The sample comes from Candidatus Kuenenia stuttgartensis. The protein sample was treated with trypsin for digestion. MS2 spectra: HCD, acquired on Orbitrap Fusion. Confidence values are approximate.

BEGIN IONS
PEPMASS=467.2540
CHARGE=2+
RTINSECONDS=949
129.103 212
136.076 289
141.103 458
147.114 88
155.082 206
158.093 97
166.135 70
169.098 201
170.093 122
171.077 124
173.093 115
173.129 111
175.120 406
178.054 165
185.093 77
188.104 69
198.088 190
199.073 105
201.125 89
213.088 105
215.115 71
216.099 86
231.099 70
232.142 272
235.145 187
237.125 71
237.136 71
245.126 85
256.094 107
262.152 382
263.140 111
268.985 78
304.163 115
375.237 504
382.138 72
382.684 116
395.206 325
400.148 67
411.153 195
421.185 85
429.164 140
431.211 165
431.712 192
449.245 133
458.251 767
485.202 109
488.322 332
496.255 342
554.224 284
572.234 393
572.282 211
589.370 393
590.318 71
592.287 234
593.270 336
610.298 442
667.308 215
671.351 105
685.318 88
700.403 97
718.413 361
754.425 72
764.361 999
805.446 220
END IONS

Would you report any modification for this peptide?
No modification to report.

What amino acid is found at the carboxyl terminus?
The residue is arginine (R).

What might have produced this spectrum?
{"QSETLISR": "high, 99%"}

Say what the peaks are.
[(175.120, "y1"), (262.152, "y2"), (375.237, "y3"), (488.322, "y4"), (589.370, "y5"), (718.413, "y6"), (805.446, "y7"), (216.099, "b2"), (158.093, "y1-NH3"), (245.126, "y2-NH3"), (700.403, "y6-H2O"), (198.088, "b2-H2O"), (199.073, "b2-NH3"), (429.164, "b4-NH3"), (188.104, "a2"), (458.251, "parent-H2O++")]

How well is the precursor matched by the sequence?
The theoretical value, m/z 467.2536, yields a relative error of +0.8 ppm.

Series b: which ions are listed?
b2.

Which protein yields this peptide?
Uncharacterized protein (KsCSTR_19130, Q1Q2F2, Kuenenia stuttgartiensis), residues 112 to 119.

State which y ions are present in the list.
y1, y2, y3, y4, y5, y6 and y7.